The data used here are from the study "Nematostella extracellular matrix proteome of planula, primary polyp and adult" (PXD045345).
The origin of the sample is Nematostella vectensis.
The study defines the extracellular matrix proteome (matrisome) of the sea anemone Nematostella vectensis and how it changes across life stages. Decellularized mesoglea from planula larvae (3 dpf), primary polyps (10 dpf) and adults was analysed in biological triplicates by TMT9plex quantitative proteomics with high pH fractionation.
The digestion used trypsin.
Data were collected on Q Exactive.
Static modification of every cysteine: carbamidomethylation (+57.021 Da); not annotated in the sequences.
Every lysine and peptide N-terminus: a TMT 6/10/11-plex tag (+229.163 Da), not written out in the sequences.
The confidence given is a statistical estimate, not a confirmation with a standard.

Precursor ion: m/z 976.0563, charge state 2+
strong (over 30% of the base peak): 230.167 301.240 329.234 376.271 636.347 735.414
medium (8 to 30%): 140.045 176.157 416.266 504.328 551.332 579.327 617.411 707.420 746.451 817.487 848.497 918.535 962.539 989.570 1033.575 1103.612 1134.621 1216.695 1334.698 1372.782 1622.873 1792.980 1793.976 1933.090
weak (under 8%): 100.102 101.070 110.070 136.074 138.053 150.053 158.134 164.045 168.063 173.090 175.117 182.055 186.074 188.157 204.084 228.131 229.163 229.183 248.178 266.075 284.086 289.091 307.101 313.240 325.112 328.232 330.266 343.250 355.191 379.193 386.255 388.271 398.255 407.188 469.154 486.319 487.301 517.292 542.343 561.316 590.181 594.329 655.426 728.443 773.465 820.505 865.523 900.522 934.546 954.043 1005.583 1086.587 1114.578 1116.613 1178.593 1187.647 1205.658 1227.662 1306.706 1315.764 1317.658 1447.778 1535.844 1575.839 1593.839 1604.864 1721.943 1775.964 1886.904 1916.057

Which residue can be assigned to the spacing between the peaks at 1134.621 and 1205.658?
A gap of 71.037 fits alanine (A), residue mass 71.037.

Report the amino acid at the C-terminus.
Lysine, symbol K.

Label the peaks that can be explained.
376.27 (y_1) | 504.33 (y_2) | 617.41 (y_3) | 746.45 (y_4) | 817.49 (y_5) | 918.54 (y_6) | 989.57 (y_7) | 1103.61 (y_8) | 1216.70 (y_9) | 1315.76 (y_10) | 1372.78 (y_11) | 1535.84 (y_12) | 1622.87 (y_13) | 329.23 (b_1) | 416.27 (b_2) | 579.33 (b_3) | 636.35 (b_4) | 735.41 (b_5) | 848.50 (b_6) | 962.54 (b_7) | 1033.58 (b_8) | 1134.62 (b_9) | 1205.66 (b_10) | 1334.70 (b_11) | 1447.78 (b_12) | 1575.84 (b_13) | 486.32 (y_2-H2O) | 487.30 (y_2-NH3) | 728.44 (y_4-H2O) | 900.52 (y_6-H2O) | 1086.59 (y_8-NH3) | 1604.86 (y_13-H2O) | 398.26 (b_2-H2O) | 561.32 (b_3-H2O) | 1116.61 (b_9-H2O) | 1187.65 (b_10-H2O) | 301.24 (a_1) | 388.27 (a_2) | 551.33 (a_3) | 707.42 (a_5) | 820.51 (a_6) | 934.55 (a_7) | 1005.58 (a_8) | 1306.71 (a_11) | 173.09 (int. AT) | 228.13 (int. LN) | 407.19 (int. SYGV) | 101.07 (imm Q) | 136.07 (imm Y) | 230.17 (whole tag)

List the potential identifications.
VSYGVLNATAELQK
ID confidence: highly likely, 90%

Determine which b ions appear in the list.
b1, b2, b3, b4, b5, b6, b7, b8, b9, b10, b11, b12 and b13.

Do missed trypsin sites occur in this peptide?
None.